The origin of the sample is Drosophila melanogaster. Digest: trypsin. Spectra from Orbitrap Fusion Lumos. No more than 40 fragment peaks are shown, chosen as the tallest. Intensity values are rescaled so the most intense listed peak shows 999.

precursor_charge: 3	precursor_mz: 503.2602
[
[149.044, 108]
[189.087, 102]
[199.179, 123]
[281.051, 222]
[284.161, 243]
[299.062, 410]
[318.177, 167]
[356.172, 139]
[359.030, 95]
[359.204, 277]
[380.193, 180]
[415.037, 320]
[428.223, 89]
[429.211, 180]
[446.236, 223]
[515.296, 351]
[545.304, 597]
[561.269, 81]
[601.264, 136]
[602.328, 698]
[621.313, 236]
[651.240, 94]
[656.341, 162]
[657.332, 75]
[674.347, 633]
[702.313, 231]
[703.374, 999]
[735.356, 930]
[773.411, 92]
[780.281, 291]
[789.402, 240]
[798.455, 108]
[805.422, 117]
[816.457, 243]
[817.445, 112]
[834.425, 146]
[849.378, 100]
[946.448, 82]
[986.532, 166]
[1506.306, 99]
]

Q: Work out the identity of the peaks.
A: y3 at 318.177; y4 at 446.236; y5 at 545.304; y6 at 674.347; y7 at 773.411; b3 at 356.172; b6 at 621.313; b7 at 735.356; b8 at 834.425; y4-H2O at 428.223; y4-NH3 at 429.211; y6-H2O at 656.341; b9-NH3 at 946.448; int(PPAN) at 380.193

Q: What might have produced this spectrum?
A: FAHPPANVEVQNGK, 99%